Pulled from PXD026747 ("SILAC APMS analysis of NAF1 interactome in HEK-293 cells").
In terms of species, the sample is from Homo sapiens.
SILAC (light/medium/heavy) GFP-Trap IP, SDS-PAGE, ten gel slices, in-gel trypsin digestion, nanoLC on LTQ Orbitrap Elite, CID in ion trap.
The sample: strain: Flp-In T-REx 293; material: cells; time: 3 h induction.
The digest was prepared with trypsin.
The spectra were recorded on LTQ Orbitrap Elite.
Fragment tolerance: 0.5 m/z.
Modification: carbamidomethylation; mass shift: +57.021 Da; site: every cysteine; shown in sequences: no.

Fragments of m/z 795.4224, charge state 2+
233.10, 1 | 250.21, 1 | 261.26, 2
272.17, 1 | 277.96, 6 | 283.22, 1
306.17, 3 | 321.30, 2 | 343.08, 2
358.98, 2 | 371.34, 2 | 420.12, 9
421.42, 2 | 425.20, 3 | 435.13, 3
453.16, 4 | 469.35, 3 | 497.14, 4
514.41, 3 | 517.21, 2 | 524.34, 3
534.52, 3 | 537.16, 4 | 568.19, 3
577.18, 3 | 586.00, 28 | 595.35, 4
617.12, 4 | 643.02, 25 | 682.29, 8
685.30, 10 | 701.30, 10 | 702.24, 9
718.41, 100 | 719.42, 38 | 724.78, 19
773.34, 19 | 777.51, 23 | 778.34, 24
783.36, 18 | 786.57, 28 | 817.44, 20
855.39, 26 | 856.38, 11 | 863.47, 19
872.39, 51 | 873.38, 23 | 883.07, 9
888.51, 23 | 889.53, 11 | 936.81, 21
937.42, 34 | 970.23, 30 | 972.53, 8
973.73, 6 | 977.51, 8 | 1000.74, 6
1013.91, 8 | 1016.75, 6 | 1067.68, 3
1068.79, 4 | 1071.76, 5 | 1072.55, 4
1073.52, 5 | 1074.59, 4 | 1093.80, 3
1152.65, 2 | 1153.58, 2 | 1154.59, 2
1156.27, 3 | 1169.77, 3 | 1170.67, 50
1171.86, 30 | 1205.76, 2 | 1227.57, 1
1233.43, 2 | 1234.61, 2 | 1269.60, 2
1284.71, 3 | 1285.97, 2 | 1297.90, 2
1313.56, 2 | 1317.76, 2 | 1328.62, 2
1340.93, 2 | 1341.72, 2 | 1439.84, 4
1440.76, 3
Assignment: AAYNPGQAVPWNAVK(+4.03) 99%
Modified residues: a SILAC label on K15
Backbone bonds with an ion: 10 of 14
Source protein: Cell cycle and apoptosis regulator protein 2 (CCAR2, Q8N163)
Measured neutral mass: 1588.830 Da
Stretches of unproven order: A1-Y3, G6-Q7, P10-W11
What each peak is: y2 = 250.21, b3 = 306.17, y3 = 321.30, b4 = 420.12, y4 = 435.13, b5 = 517.21, y11 2+ = 586.00, y12 2+ = 643.02, b7-NH3 = 685.30, y6-NH3 = 701.30, y6 = 718.41, y6 iso1 = 719.42, b8 = 773.34, parent-H2O 2+ = 786.57, y7 = 817.44, b9-NH3 = 855.39, b9-NH3 iso1 = 856.38, b9 = 872.39, b9 iso1 = 873.38, y8 = 888.51, y8 iso1 = 889.53, y10 = 1073.52, y10 iso1 = 1074.59, y11-NH3 = 1153.58, y11-NH3 iso1 = 1154.59, y11 = 1170.67, y11 iso1 = 1171.86, b12 = 1269.60, y12 = 1284.71, b14 = 1439.84, b14 iso1 = 1440.76